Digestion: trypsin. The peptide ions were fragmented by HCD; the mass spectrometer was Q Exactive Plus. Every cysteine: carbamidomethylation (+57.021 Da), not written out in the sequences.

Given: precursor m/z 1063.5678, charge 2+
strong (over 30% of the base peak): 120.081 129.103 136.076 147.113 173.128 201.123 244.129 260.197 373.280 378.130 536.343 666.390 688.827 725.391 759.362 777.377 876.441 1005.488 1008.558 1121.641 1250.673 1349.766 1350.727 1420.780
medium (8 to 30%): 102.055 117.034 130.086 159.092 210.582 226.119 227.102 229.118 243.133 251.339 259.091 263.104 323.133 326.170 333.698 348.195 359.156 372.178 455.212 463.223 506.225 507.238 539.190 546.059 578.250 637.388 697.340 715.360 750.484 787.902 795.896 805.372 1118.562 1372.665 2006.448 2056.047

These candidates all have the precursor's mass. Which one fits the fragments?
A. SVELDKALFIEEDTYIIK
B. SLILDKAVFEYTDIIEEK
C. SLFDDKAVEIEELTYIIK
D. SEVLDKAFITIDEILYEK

Option C, SLFDDKAVEIEELTYIIK.

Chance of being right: 99%
Ions assigned:
mz,ion
120.08,imm(F)
129.10,y_1-H2O
173.13,a_2
777.38,b_7
201.12,b_2
260.20,y_2
1420.78,y_12
136.08,imm(Y)
147.11,y_1
1349.77,y_11
378.13,internal-FDD
876.44,b_8
666.39,y_11-H2O²⁺
1250.67,y_10
536.34,y_4
1005.49,b_9
373.28,y_3
1008.56,y_8
759.36,b_7-H2O
1121.64,y_9
688.83,b_12²⁺
244.13,internal-DK
130.09,y_1-NH3
578.25,b_5
1118.56,b_10
750.48,y_6
372.18,internal-EIE
463.22,b_4
263.10,internal-FD
637.39,y_5
506.23,internal-FDDK
359.16,internal-DDK
795.90,b_14²⁺
259.09,internal-EE
348.20,b_3
243.13,internal-EI
229.12,internal-VE
102.06,imm(E)